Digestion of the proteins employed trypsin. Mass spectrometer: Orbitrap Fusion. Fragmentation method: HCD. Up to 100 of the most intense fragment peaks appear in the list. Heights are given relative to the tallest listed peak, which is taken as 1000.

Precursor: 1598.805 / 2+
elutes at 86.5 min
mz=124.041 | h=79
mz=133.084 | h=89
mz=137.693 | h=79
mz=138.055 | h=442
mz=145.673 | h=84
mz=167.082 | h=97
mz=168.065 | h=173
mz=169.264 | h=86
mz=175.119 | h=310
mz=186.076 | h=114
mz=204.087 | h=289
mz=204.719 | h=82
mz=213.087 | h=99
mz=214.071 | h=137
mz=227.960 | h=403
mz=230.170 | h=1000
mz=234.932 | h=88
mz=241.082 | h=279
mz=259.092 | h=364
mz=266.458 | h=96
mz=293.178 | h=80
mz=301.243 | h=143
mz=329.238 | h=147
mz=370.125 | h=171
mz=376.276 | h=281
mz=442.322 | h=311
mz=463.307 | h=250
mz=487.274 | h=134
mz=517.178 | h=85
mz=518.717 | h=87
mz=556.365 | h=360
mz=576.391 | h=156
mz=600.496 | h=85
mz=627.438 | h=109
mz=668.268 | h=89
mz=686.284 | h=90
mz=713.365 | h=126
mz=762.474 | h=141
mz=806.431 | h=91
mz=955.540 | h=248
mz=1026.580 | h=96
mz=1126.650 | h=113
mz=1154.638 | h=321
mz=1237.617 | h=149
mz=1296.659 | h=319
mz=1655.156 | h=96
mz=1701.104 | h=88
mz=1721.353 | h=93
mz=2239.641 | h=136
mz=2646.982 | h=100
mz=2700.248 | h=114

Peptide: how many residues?
It contains 23 residues.

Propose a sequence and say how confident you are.
[+229.1629]-VINVGQDAQPEEDYLPC[+57.0215]NYWISK[+229.1629]
Conf.: 0.99

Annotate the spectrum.
230.170 = whole tag, 301.243 = a_1, 329.238 = b_1, 376.276 = y_1, 442.322 = b_2, 463.307 = y_2, 556.365 = b_3, 576.391 = y_3, 762.474 = y_4, 955.540 = b_7, 1026.580 = b_8, 1154.638 = b_9, 1296.659 = y_8

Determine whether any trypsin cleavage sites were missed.
None.

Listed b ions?
b1, b2, b3, b7, b8 and b9.

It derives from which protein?
Neurotactin (Nrt, P23654), residues 814 to 836.

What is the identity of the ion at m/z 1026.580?
The peak at m/z 1026.580 is the ion b_8, which here means the first 8 residues (VINVGQDA), charge 1+.